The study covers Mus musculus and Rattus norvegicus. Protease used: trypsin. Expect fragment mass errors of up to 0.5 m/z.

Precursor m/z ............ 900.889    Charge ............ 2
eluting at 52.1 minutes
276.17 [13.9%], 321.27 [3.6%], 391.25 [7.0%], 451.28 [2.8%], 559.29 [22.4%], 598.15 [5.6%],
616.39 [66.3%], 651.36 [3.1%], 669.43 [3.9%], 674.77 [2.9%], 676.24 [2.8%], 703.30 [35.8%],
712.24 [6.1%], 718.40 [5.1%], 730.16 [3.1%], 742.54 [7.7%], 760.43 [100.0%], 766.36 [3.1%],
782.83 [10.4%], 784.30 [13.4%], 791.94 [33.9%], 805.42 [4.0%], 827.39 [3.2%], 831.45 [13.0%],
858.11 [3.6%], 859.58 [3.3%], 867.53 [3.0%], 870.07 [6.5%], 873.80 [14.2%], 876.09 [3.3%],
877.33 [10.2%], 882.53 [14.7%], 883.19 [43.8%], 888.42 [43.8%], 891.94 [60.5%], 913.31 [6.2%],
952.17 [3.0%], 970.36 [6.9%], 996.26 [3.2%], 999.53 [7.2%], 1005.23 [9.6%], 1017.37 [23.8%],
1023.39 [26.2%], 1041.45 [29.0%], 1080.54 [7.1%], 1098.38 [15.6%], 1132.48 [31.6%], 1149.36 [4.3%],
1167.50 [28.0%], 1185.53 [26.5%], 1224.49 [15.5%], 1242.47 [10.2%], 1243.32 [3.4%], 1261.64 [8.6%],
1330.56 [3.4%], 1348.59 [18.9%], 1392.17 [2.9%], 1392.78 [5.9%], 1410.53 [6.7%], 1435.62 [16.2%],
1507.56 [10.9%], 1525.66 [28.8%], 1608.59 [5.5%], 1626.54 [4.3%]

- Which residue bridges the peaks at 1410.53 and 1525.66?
  The match is aspartate (D): gap 115.13, residue mass 115.03.

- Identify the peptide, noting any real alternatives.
  FAFSSEDEGAGSGPADTR [high]

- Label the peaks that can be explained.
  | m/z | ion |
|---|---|
| 760.43 | y8 |
| 616.39 | y6 |
| 891.94 | parent-H2O(2+) |
| 888.42 | y10 |
| 703.30 | y7 |
| 791.94 | y16(2+) |
| 1132.48 | y12 |
| 1041.45 | b10 |
| 1525.66 | b16 |
| 1167.50 | b12-H2O |
| 1185.53 | b12 |
| 1023.39 | b10-H2O |
| 1017.37 | y11 |
| 559.29 | y5 |
| 1348.59 | y14 |
| 1435.62 | y15 |
| 1098.38 | b11 |
| 1224.49 | b13-H2O |
| 276.17 | y2 |
| 784.30 | b7 |
| 831.45 | y9 |
| 1507.56 | b16-H2O |
| 782.83 | y16-H2O(2+) |
| 1242.47 | b13 |
| 1261.64 | y13 |
| 999.53 | y11-H2O |
| 1080.54 | b11-H2O |
| 391.25 | y3 |
| 970.36 | b9 |
| 1410.53 | b15 |
| 913.31 | b8 |
| 1608.59 | b17-H2O |
| 718.40 | y15(2+) |
| 1626.54 | b17 |
| 669.43 | b6 |
| 1243.32 | b13 M+1 |
| 1330.56 | y14-H2O |
| 827.39 | y17(2+) |
| 651.36 | b6-H2O |
| 766.36 | b7-H2O |
| 674.77 | y14(2+) |